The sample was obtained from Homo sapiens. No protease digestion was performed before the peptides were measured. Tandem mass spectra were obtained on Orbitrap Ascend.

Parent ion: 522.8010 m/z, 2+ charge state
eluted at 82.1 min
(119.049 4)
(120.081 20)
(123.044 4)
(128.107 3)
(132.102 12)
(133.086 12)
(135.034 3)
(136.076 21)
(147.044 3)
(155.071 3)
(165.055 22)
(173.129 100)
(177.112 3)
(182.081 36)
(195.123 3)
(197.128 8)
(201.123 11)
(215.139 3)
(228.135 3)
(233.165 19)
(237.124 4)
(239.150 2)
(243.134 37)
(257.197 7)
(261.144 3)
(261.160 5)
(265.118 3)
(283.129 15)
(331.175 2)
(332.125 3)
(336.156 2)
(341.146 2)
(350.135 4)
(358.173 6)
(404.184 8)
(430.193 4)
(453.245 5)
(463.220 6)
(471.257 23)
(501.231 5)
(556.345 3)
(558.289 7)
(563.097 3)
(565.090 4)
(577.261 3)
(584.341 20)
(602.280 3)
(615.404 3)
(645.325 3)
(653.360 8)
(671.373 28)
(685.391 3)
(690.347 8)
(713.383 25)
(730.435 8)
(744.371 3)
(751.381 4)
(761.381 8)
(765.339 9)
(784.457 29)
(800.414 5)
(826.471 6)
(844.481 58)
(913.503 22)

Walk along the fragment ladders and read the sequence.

The precursor at m/z 522.8010, charge 2+, has a neutral mass of 1043.587 Da.

y series (read from the C-terminus; start 19.018, water plus a proton):
y1 132.102: +113.084 = L/I
y2 261.144: +129.042 = E
y ion 615.404: +354.260 = residues not identified by this step
y ion 730.435: +115.031 = D
y ion 844.481: +114.046 = N
End of the y ladder to MH+: 200.11 = tentatively L/I + S, or T + V, order unknown

b series, N-terminal residue first, counted from a proton (1.007):
b2 201.123: +200.116 = tentatively L/I + S, or T + V, order unknown
b4 430.193: +229.070 = tentatively D + N, order unknown
b5 558.289: +128.096 = K
b6 671.373: +113.084 = L/I
b7 784.457: +113.084 = L/I
b8 913.503: +129.046 = E
Remaining mass between the last b ion and MH+ - H2O: 113.08 = L/I

That gives [gap 200.116]NDKLLEL; these steps do not settle the rest. Any L could be I.

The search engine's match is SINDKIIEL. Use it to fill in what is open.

SI weighs 200.116, for the gap of 200.116.
Total: 1043.586 Da calculated, 1043.587 Da from the precursor.

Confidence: 0.99
Fragment annotation: 132.102 = y1 +L | 261.144 = y2 +E | 615.404 = y5 +KII | 730.435 = y6 +D | 844.481 = y7 +N | 201.123 = b2 +SI | 430.193 = b4 +ND | 558.289 = b5 +K | 671.373 = b6 +I | 784.457 = b7 +I | 913.503 = b8 +E | 243.134 = y2-H2O | 826.471 = y7-H2O | 653.360 = b6-H2O | 173.129 = a2 | 228.135 = internal-IN | 358.173 = internal-NDK | 471.257 = internal-INDK